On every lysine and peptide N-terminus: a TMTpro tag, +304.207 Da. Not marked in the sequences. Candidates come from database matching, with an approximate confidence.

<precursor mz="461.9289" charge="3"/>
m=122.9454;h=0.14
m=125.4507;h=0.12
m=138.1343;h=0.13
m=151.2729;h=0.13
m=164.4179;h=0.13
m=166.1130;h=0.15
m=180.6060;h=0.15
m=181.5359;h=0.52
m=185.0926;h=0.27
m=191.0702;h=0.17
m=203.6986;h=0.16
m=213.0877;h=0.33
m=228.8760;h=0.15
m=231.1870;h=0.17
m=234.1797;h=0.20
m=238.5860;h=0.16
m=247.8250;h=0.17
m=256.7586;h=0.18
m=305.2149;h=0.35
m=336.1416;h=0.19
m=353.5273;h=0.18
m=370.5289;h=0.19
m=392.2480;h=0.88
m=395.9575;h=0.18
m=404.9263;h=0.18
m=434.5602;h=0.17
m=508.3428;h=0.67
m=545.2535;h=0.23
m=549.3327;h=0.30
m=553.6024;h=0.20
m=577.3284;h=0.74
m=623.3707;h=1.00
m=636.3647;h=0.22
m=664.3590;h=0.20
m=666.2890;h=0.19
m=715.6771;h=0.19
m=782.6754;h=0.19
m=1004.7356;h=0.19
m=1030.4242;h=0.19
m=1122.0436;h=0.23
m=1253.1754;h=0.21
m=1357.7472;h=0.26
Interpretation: SANSPDGK (good)
Theoretical neutral mass: 1382.7651 Da; Source protein: Elongation factor 2 (Eef2, P58252); Taxon: Mus musculus; Order not shown by the fragments: A2-N3, G7-K8
Fragment matches:
508.3428 y2
623.3707 y3
392.2480 b1
577.3284 b3
664.3590 b4
549.3327 a3
636.3647 a4
305.2149 cleaved tag

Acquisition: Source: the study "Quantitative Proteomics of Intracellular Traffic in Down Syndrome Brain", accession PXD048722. Sample from Mus musculus. Sample conditions: strain: Ts65Dn x B6C3F1 offspring; material: cerebral cortex synaptic fraction; extract: Triton-insoluble synaptic fraction. The sample was digested using trypsin. Spectra were acquired on Orbitrap Fusion.